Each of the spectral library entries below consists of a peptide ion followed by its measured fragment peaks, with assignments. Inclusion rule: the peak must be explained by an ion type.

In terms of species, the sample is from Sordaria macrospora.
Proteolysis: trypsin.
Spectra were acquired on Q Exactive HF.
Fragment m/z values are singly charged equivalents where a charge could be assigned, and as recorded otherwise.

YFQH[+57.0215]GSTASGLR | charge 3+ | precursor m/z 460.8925
101.071: 2 (imm. Q)
110.072: 11 (imm. H)
120.081: 22 (imm. F)
136.076: 100 (imm. Y)
143.117: 2 (internal GL-CO)
158.093: 5 (y1-NH3+)
171.112: 2 (internal GL)
175.119: 18 (y1+)
271.178: 2 (y2-NH3+)
283.145: 16 (a2+)
311.140: 1 (b2+)
323.147: 2 (internal QH[+57.0215])
345.226: 10 (y3+)
415.233: 2 (y4-NH3+)
432.257: 25 (y4+)
462.735: 5 (y9-H2O++)
470.217: 3 (internal FQH[+57.0215])
503.297: 12 (y5+)
526.767: 11 (y10-H2O++)
604.344: 6 (y6+)
691.382: 2 (y7+)
748.400: 18 (y8+)
942.476: 36 (y9+)
1053.507: 20 (y10-NH3+)
1070.534: 16 (y10+)
1217.605: 38 (y11+)
Chance of being right: 90%